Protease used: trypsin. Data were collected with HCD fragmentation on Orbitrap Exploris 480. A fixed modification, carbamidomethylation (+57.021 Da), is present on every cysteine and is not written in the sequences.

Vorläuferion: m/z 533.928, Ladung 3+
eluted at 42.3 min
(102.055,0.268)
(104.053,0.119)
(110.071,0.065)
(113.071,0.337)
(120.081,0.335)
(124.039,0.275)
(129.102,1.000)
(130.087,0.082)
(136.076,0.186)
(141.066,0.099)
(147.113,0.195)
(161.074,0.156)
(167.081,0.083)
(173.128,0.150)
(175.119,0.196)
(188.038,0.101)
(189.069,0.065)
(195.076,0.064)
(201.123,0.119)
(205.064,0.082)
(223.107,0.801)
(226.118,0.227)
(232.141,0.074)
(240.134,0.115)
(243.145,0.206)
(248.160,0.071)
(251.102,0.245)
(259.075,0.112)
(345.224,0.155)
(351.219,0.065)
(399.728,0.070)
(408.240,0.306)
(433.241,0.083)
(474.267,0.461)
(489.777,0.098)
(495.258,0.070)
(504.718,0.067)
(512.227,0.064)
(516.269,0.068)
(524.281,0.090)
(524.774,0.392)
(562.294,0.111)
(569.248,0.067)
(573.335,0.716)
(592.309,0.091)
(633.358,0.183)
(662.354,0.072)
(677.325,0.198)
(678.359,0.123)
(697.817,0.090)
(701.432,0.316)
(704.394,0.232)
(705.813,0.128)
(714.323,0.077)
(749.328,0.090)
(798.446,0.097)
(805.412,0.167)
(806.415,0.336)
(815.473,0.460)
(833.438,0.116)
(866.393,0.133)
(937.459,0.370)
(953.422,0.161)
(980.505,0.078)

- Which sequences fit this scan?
  EM[Oxidation]TNKFEAVTNATK
ID confidence: secure

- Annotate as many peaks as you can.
  * 102.055 = a1
* 104.053 = imm. M
* 120.081 = imm. F
* 129.102 = y1-H2O
* 130.087 = y1-NH3
* 147.113 = y1
* 248.160 = y2
* 259.075 = b2-H2O
* 433.241 = y4
* 633.358 = y6
* 662.354 = y12^2
* 704.394 = y7
* 749.328 = b6-H2O
* 833.438 = y8
* 980.505 = y9